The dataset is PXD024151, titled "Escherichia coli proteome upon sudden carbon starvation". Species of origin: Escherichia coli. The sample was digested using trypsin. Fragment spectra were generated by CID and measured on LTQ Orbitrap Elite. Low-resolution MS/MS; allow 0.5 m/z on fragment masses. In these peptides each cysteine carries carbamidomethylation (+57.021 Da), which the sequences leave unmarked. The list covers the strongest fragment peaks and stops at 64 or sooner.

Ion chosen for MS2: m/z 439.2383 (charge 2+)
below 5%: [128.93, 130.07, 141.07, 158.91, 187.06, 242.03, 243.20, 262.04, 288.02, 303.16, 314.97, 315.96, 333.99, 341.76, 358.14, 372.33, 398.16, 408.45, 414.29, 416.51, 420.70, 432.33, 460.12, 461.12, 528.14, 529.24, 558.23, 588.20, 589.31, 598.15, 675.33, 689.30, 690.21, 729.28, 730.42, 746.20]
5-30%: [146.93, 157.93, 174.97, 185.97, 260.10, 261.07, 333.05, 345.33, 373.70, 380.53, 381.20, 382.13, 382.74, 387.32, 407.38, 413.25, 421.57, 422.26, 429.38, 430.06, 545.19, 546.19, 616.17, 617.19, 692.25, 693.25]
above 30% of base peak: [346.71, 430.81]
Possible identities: {"NAFNQKR": "99%"}
PTMs: none
Elemental formula: C37H60N14O11
Calculated mass: 876.4566 Da
Matched intensity: 35%
Cleavages seen: 5 of 6
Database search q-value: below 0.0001
Source protein: 1,4-dihydroxy-2-naphthoyl-CoA synthase (menB, P0ABU0)
Protein positions: 268-274
Species: Escherichia coli
Interpreted peaks: y1 = 174.97 | y2 = 303.16 | y4 = 545.19 | y5 = 692.25 | y5^2 = 346.71 | y6^2 = 382.13 | b2 = 185.97 | b3 = 333.05 | y4-NH3 = 528.14 | b3-NH3 = 315.96 | a2 or y1-NH3 = 157.93 | y4-NH3 13C = 529.24 | y4 13C = 546.19 | y5 13C = 693.25